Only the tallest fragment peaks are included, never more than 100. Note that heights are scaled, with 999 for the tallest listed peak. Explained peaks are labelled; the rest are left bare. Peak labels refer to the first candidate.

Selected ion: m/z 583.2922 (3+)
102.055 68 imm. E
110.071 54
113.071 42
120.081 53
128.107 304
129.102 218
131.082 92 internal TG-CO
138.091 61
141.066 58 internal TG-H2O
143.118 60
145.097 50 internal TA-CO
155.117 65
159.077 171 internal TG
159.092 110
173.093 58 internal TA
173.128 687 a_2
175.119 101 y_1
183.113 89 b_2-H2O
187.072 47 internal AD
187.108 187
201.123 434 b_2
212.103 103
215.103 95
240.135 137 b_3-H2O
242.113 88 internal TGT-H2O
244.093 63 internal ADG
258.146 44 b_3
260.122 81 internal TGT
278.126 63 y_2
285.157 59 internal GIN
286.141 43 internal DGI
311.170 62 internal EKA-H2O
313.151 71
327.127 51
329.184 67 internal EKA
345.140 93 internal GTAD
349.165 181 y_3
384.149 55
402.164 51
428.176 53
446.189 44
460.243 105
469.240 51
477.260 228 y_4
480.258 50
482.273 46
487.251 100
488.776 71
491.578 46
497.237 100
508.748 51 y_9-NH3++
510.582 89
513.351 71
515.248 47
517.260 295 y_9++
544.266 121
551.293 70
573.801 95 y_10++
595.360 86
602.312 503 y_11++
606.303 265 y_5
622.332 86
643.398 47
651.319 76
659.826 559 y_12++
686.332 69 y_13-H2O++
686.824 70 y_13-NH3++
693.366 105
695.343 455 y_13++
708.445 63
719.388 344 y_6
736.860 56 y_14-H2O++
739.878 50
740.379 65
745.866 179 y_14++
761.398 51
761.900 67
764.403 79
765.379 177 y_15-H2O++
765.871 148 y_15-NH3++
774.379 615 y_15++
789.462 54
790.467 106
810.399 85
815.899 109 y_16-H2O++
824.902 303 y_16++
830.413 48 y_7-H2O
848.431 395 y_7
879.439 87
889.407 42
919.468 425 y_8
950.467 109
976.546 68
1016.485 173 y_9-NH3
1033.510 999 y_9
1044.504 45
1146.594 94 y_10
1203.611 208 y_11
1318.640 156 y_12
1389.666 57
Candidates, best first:
  VTGTADGINAELEKACR | 99%
PTMs: none; Formula: C71H122N22O27S; Calculated mass: 1746.8570 Da; Precursor mass error: -1.3 ppm; Matched intensity: 71%; Cleavages seen: 16 of 16; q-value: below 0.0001; From protein: succinate dehydrogenase (Amuc_0985, B2UQS9); Residues: 557-573

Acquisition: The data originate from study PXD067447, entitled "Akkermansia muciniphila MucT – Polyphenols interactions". Material from Akkermansia muciniphila ATCC BAA-835 was analysed. Recorded for this sample: strain: MucT (ATCC BAA-835); material: cells; medium: basal medium; treatment: vehicle control; time: 21 h. Proteins were subjected to digestion with trypsin. The fragmentation method was HCD, and the measurements were made on Orbitrap Exploris 480.